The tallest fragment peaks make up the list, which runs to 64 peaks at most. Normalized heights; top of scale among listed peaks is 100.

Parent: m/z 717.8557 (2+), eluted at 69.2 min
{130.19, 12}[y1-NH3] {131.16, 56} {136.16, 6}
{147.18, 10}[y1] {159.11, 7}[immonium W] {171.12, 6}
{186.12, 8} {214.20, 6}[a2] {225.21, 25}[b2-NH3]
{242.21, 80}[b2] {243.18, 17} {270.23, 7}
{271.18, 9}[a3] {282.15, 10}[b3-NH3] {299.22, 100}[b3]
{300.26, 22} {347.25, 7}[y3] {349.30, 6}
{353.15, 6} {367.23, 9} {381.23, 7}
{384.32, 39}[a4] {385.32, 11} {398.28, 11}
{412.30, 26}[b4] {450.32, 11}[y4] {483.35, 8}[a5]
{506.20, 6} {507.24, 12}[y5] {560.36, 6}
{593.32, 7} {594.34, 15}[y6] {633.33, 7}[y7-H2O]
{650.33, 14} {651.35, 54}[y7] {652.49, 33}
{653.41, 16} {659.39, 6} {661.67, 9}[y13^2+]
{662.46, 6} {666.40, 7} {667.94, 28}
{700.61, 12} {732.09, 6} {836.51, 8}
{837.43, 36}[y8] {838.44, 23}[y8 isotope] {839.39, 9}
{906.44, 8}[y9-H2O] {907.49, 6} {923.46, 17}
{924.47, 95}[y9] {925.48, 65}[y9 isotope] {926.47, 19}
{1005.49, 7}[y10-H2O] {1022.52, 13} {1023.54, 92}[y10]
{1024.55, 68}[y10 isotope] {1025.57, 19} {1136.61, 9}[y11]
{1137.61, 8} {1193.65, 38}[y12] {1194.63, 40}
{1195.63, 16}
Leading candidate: LQGIVSWGSGCAQ[+0.9840]K (0.90)
From protein: Serine protease 1 (PRSS1, P00760) | Protein positions: 210-223 | Taxon: Bos taurus

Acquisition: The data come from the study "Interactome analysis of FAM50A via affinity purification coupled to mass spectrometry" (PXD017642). The biological source of the sample is Homo sapiens. Experimental condition: strain: HEK-293T/17; material: cells, whole-cell extract; extract: streptavidin affinity purification, on-bead tryptic digest. Proteins were subjected to digestion with trypsin. The instrument was Orbitrap Fusion, and the fragmentation method was HCD. MS2 resolution: low (0.5 m/z tolerance).